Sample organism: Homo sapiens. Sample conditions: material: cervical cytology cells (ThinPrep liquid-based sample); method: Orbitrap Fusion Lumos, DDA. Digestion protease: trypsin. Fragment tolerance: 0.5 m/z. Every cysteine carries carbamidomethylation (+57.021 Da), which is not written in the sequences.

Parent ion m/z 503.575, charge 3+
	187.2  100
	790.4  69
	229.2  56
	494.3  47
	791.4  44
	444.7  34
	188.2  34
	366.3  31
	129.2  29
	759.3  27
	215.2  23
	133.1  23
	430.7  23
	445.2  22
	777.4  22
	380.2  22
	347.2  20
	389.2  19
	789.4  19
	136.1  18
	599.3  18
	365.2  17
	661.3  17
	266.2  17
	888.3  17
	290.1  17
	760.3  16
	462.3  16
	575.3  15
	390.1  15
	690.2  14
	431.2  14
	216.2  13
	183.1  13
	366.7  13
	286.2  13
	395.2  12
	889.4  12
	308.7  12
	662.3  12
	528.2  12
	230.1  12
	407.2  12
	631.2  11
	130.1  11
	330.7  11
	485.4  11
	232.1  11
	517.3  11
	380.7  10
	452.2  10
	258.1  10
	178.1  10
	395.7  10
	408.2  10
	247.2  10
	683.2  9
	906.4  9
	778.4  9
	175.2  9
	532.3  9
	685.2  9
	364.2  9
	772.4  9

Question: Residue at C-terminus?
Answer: R = arginine.

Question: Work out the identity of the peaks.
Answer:
175.2  y1
347.2  y3
462.3  y4
575.3  y5
690.2  y6
777.4  y7
258.1  b2
517.3  b4
631.2  b5
366.7  b6 2+
445.2  y4-NH3
129.2  a1
389.2  b3 or y7 2+
778.4  y7 13C

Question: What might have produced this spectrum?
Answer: RTMQNTSDLDTAR [0.99]